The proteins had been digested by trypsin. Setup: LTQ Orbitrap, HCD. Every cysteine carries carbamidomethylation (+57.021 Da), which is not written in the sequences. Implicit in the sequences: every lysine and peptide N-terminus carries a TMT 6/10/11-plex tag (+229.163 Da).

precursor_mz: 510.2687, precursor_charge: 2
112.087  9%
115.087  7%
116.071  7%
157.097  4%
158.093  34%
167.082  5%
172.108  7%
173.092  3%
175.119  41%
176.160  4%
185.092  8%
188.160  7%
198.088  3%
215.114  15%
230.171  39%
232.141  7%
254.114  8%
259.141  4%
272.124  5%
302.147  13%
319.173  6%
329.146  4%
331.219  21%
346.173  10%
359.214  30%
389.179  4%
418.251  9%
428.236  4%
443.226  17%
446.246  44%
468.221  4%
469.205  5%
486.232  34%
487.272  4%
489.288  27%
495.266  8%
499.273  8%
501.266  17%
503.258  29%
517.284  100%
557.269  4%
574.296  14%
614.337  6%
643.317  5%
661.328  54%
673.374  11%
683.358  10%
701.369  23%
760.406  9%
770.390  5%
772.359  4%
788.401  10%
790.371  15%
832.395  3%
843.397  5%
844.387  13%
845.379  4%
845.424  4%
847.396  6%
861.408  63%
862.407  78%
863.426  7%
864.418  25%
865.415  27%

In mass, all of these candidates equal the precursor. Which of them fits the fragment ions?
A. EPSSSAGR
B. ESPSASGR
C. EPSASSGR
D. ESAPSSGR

Answer: D

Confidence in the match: 99%
Annotation:
R-NH3 immonium: 112.09
PS-CO internal: 157.10
y1-NH3: 158.09
PS-H2O internal: 167.08
y1: 175.12
PS internal: 185.09
y2-NH3: 215.11
tag ion: 230.17
y2: 232.14
PSS-H2O internal: 254.11
PSS internal: 272.12
y3-NH3: 302.15
y3: 319.17
PSSG internal: 329.15
a1: 331.22
b1: 359.21
y4-NH3: 389.18
a2: 418.25
b2-H2O: 428.24
b2: 446.25
y5-NH3: 486.23
a3: 489.29
b3-H2O: 499.27
p-H2O 2+: 501.27
y5: 503.26
b3: 517.28
y6-NH3: 557.27
y6: 574.30
b4: 614.34
y7-H2O: 643.32
y7: 661.33
a5: 673.37
b5-H2O: 683.36
b5: 701.37
a6: 760.41
b6-H2O: 770.39
b6: 788.40
b7: 845.42